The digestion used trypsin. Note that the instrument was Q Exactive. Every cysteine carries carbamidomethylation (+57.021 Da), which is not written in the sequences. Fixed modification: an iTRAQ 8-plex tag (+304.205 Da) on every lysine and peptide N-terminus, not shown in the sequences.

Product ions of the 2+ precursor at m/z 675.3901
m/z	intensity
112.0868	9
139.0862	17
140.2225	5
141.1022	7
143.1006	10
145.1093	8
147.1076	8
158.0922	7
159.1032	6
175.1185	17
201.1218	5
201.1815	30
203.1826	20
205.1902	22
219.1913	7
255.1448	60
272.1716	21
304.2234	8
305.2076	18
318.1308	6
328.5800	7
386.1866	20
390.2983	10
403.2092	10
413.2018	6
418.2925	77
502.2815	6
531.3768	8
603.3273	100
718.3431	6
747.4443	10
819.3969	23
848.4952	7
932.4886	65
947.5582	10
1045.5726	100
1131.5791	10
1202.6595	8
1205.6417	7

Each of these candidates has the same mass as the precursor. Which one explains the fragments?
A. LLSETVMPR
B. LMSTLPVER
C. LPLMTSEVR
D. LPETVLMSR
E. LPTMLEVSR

LLSETVMPR (A). Per candidate, the matched b and y ions number 12 for A, 4 for B, 4 for C, 3 for D and 4 for E.

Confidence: high, 99%
Ion assignments: 175.1185 (y1), 272.1716 (y2), 403.2092 (y3), 502.2815 (y4), 603.3273 (y5), 819.3969 (y7), 932.4886 (y8), 418.2925 (b1), 531.3768 (b2), 747.4443 (b4), 848.4952 (b5), 947.5582 (b6), 158.0922 (y1-NH3), 255.1448 (y2-NH3), 386.1866 (y3-NH3), 390.2983 (a1), 201.1218 (internal LS), 112.0868 (imm(R-NH3)), 305.2076 (whole tag)